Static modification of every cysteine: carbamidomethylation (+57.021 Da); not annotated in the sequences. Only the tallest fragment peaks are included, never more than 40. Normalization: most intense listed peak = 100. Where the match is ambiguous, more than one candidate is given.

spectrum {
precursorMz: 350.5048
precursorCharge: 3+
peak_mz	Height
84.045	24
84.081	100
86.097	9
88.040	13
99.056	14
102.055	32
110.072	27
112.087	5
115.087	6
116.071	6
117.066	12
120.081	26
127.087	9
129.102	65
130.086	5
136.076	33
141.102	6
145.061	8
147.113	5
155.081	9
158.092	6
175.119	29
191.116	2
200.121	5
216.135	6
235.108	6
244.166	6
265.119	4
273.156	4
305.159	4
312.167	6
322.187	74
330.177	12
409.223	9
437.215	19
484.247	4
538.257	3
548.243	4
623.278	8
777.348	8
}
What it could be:
1) GSKGPGEDFR (99%)
Elemental formula: C44H68N14O16; Calculated mass: 1048.4938 Da; Precursor error: -1.1 ppm; Share of listed intensity explained: 64%; Bond coverage: 8 of 9; From protein: Prostaglandin-H2 D-isomerase (PTGDS, P41222); Location: 135-144; Organism: Homo sapiens; Neutral mass: 1048.493 Da
Assignments:
84.081  imm K-NH3
322.187  y2
102.055  imm E
175.119  y1
120.081  imm F
84.045  imm E-H2O
437.215  y3
88.040  imm D
117.066  a2
330.177  b4
409.223  b5-H2O
145.061  b2
623.278  y5
777.348  y7
312.167  b4-H2O
158.092  y1-NH3
112.087  imm R-NH3
305.159  y2-NH3
548.243  y4-H2O
273.156  b3
484.247  b6

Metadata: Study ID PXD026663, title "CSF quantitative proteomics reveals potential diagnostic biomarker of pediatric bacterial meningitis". The sample originates from Homo sapiens. Sample conditions: material: cerebrospinal fluid. The peptides result from digestion with trypsin. Spectra were acquired on Q Exactive. Where isotope peaks gave a fragment's charge, it was converted to its singly charged m/z.